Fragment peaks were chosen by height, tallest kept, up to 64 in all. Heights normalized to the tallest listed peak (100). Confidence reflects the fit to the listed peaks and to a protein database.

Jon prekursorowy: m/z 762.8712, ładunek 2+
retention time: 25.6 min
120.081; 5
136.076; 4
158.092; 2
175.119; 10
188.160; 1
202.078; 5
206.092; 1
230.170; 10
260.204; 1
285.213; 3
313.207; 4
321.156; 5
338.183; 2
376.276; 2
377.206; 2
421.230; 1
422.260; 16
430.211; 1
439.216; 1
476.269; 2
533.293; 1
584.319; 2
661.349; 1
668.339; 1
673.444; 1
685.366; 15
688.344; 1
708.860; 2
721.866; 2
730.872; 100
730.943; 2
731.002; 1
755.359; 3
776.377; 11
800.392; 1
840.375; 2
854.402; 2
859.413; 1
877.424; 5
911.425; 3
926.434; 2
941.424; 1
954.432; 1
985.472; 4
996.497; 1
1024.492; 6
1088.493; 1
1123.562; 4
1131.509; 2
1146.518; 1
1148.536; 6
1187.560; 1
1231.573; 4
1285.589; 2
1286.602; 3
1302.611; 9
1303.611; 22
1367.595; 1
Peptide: [TMT6plex]-M[Oxidation]YGQDTFVYR
Probability correct: 99%
Other possibilities: none
Elemental formula: C66[13C]4H102N15[15N]O20S
Calculated monoisotopic mass: 1523.7282 Da
Error: -0.2 ppm
Intensity explained: 68%
Bonds covered: 8 of 9
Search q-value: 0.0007
Measured neutral mass: 1523.728 Da
Labelled peaks:
175.119: y1
338.183: y2
584.319: y4
685.366: y5
800.392: y6
985.472: y8
1148.536: y9
377.206: b1
840.375: b5
941.424: b6
1088.493: b7
1187.560: b8
158.092: y1-17
321.156: y2-17
668.339: y5-17
911.425: y7-17
1131.509: y9-17
476.269: b2-64
533.293: b3-64
661.349: b4-64
776.377: b5-64
877.424: b6-64
1024.492: b7-64
1123.562: b8-64
730.872: precursor-64^2+
120.081: F immonium
136.076: Y immonium
230.170: whole tag

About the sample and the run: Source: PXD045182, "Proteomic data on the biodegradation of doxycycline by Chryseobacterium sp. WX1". In terms of species, the sample is from Chryseobacterium sp. P567. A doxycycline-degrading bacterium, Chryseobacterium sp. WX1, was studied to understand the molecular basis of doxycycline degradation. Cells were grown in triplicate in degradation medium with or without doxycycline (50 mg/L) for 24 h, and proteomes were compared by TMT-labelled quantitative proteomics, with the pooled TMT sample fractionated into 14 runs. Recorded for this sample: strain: WX1; material: cells; time: 24 h; medium: doxycycline degradation medium. Protein digestion was performed with trypsin. Instrument used: Orbitrap Exploris 480. Fragmentation used: HCD.